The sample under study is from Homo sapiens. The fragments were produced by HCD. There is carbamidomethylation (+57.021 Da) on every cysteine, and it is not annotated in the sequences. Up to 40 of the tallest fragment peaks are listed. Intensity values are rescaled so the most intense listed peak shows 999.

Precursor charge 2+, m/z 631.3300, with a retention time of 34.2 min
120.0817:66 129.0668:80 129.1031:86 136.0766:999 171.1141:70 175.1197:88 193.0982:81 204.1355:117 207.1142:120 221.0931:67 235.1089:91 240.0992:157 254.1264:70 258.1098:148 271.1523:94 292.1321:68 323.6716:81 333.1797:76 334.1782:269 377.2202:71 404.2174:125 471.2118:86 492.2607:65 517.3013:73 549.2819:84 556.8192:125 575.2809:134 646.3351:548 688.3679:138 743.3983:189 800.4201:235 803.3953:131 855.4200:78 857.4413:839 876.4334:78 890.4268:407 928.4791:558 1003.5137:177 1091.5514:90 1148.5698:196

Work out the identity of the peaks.
  129.07 int(AG)
  129.10 y1-H2O
  136.08 imm. Y
  171.11 b2
  193.10 int(GY-CO)
  204.14 y2
  207.11 int(YA-CO)
  221.09 int(GY)
  235.11 int(YA)
  258.11 int(AQ(+0.98)G)
  292.13 int(GYA)
  333.18 y3
  334.18 b3
  404.22 y4
  517.30 y5
  743.40 y7
  800.42 y8
  857.44 y9
  928.48 y10
  1091.55 y11
  1148.57 y12

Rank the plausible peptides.
LGYAGGPELAQ(+0.98)GK - 99%

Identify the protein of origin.
Long-chain fatty acid transport protein 3 (SLC27A3, Q5K4L6), residues 499 to 511.

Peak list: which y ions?
y2, y3, y4, y5, y7, y8, y9, y10, y11 and y12.

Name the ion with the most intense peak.
m/z 136.0766 is imm. Y: the immonium ion of tyrosine.

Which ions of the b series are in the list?
b2 and b3.